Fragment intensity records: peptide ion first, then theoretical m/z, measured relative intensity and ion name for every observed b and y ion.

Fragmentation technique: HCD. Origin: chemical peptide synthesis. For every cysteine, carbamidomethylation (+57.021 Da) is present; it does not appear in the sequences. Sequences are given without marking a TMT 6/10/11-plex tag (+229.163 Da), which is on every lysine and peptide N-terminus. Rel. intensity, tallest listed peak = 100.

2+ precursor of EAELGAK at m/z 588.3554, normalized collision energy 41
  359.213[51] <b1>
  376.276[65] <y1>
  409.253[12] <y6++>
  430.250[41] <b2>
  447.313[19] <y2>
  504.334[48] <y3>
  559.292[100] <b3>
  617.418[46] <y4>
  672.377[46] <b4>
  729.398[61] <b5>
  800.435[18] <b6>
  817.498[23] <y6>

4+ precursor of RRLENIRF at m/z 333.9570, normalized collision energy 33
  166.086[23] <y1>
  181.462[27] <b2+++>
  193.639[12] <b1++>
  219.157[7] <b3+++>
  262.171[50] <b4+++>
  271.690[11] <b2++>
  300.186[45] <b5+++>
  322.187[100] <y2>
  386.271[7] <b1>
  392.753[39] <b4++>
  435.271[36] <y3>
  449.775[34] <b5++>
  506.317[23] <b6++>
  549.314[30] <y4>
  678.357[16] <y5>
  791.441[11] <y6>

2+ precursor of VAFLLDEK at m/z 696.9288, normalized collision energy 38
  329.239[100] <b1>
  376.276[48] <y1>
  400.276[72] <b2>
  505.318[78] <y2>
  547.344[46] <b3>
  620.345[24] <y3>
  660.428[30] <b4>
  733.429[23] <y4>
  773.512[12] <b5>
  846.513[15] <y5>
  888.539[28] <b6>
  993.582[14] <y6>
  1017.582[6] <b7>
  1064.619[26] <y7>

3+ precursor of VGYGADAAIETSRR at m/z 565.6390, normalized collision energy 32
  175.119[23] <y1>
  209.630[1] <y3++>
  260.154[19] <y4++>
  324.675[5] <y5++>
  329.239[10] <b1>
  381.217[9] <y6++>
  386.260[3] <b2>
  416.735[6] <y7++>
  418.252[2] <y3>
  452.254[100] <y8++>
  509.767[3] <y9++>
  519.300[7] <y4>
  545.286[2] <y10++>
  549.323[6] <b3>
  573.797[3] <y11++>
  606.345[8] <b4>
  648.342[9] <y5>
  655.328[2] <y12++>
  677.382[4] <b5>
  683.839[15] <y13++>
  760.899[14] <b13++>
  792.409[33] <b6>
  832.464[1] <y7>
  863.446[7] <b7>
  903.501[1] <y8>
  934.483[12] <b8>
  1176.610[1] <b10>

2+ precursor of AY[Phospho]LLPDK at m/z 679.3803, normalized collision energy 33
  301.207[21] <b1>
  376.276[100] <y1>
  491.303[4] <y2>
  544.237[15] <b2>
  588.355[89] <y3>
  657.321[29] <b3>
  701.440[15] <y4>
  770.405[55] <b4>
  814.524[6] <y5>
  867.458[1] <b5>
  982.485[31] <b6>
  1057.553[5] <y6>

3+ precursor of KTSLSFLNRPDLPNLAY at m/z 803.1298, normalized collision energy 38
  182.081[51] <y1>
  253.118[23] <y2>
  294.218[5] <b1++>
  344.742[8] <b2++>
  388.258[24] <b3++>
  444.800[15] <b4++>
  488.316[28] <b5++>
  561.850[19] <b6++>
  577.298[3] <y5>
  587.428[9] <b1>
  618.392[15] <b7++>
  675.413[11] <b8++>
  688.476[3] <b2>
  753.464[13] <b9++>
  775.508[4] <b3>
  859.504[100] <b11++>
  888.592[4] <b4>
  916.046[20] <b12++>
  964.572[3] <b13++>
  975.624[4] <b5>
  1021.594[87] <b14++>
  1078.136[6] <b15++>
  1122.692[3] <b6>
  1172.606[3] <y10>
  1235.776[1] <b7>
  1285.690[3] <y11>
  1349.819[3] <b8>
  1519.790[3] <y13>

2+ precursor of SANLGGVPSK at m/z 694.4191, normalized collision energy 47
  317.202[67] <b1>
  376.276[46] <y1>
  388.239[49] <b2>
  463.308[18] <y2>
  502.282[84] <b3>
  560.361[100] <y3>
  615.366[18] <b4>
  659.429[4] <y4>
  672.388[31] <b5>
  716.450[3] <y5>
  729.409[59] <b6>
  773.472[7] <y6>
  828.478[9] <b7>
  886.556[2] <y7>

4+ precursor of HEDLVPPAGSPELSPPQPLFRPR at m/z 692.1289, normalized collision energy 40
  175.119[8] <y1>
  184.118[1] <b1++>
  248.639[2] <b2++>
  272.172[7] <y2>
  306.153[31] <b3++>
  362.695[5] <b4++>
  367.229[13] <b1>
  393.243[5] <y6++>
  412.229[1] <b5++>
  496.272[8] <b2>
  505.798[7] <y8++>
  554.325[15] <y9++>
  597.841[7] <y10++>
  611.299[100] <b3>
  616.004[2] <y17+++>
  648.355[4] <y18+++>
  654.383[7] <y11++>
  718.904[5] <y12++>
  724.383[50] <b4>
  767.430[18] <y13++>
  785.478[13] <y6>
  810.946[3] <y14++>
  823.451[27] <b5>
  839.457[10] <y15++>
  874.976[11] <y16++>
  913.537[2] <y7>
  923.502[25] <y17++>
  972.029[12] <y18++>
  1010.589[7] <y8>
  1039.541[3] <b18++>
  1107.642[10] <y9>
  1194.674[5] <y10>
  1533.854[2] <y13>

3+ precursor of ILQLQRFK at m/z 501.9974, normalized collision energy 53
  343.254[100] <b1>
  376.276[35] <y1>
  456.338[54] <b2>
  523.344[20] <y2>
  584.397[27] <b3>
  697.481[3] <b4>
  825.540[2] <b5>

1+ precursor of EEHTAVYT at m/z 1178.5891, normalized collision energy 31
  359.213[18] <b1>
  488.255[40] <b2>
  625.314[50] <b3>
  691.341[5] <y6>
  726.362[53] <b4>
  797.399[100] <b5>
  896.468[99] <b6>
  1059.531[38] <b7>

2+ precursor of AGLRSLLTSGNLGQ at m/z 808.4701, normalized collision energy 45
  147.076[100] <y1>
  204.098[90] <y2>
  301.207[53] <b1>
  317.182[7] <y3>
  358.229[58] <b2>
  470.811[14] <b7++>
  471.313[49] <b3>
  521.335[15] <b8++>
  564.851[17] <b9++>
  593.361[34] <b10++>
  627.414[17] <b4>
  650.383[49] <b11++>
  706.925[2] <b12++>
  714.446[5] <b5>
  827.530[7] <b6>
  940.614[5] <b7>
  1041.662[3] <b8>
  1128.694[5] <b9>
  1145.627[5] <y11>
  1185.715[10] <b10>
  1299.758[20] <b11>
  1315.733[2] <y13>

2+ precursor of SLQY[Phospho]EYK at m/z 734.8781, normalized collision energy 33
  317.202[100] <b1>
  376.276[78] <y1>
  430.286[74] <b2>
  539.339[54] <y2>
  558.345[50] <b3>
  668.382[30] <y3>
  801.375[19] <b4>
  911.411[29] <y4>
  930.417[30] <b5>
  1039.470[10] <y5>
  1093.480[20] <b6>
  1152.554[20] <y6>

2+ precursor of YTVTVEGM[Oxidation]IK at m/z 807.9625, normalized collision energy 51
  376.276[35] <y1>
  393.234[100] <b1>
  489.360[11] <y2>
  494.281[74] <b2>
  593.350[34] <b3>
  694.397[29] <b4>
  793.466[6] <b5>
  922.508[4] <b6>
  979.530[2] <b7>